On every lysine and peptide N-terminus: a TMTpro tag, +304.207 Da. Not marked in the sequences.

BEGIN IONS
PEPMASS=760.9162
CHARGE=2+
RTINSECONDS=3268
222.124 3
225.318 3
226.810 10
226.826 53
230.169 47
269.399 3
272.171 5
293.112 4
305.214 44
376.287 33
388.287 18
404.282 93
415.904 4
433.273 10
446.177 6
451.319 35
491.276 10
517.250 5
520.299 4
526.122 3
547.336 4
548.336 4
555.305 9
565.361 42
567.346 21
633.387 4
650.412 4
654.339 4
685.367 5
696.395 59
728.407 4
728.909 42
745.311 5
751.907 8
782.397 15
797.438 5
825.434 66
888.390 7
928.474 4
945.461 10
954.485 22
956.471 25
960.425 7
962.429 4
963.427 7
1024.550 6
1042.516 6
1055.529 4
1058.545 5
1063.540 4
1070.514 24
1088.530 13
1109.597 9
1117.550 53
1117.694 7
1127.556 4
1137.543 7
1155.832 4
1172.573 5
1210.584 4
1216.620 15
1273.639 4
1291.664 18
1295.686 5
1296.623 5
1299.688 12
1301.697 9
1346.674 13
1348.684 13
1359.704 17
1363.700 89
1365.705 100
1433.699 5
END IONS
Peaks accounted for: {"404.282": "b1", "825.434": "b4", "1117.550": "y6", "305.214": "tag ion", "565.361": "y2", "451.319": "y1", "376.287": "a1", "956.471": "b5", "1070.514": "b6", "954.485": "y5", "567.346": "b2", "751.907": "parent-H2O++", "1042.516": "a6", "797.438": "a4", "928.474": "a5", "548.336": "y2-NH3"}
Match: VYEEMNK (prob. 99%)
Chemical formula: C55[13C]14H111N11[15N]4O20S
Calculated mass: 1519.8202 Da
Cleavages seen: 5 of 6

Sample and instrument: The peptides come from proteins digested with trypsin. For these measurements the instrument was Orbitrap Fusion Lumos.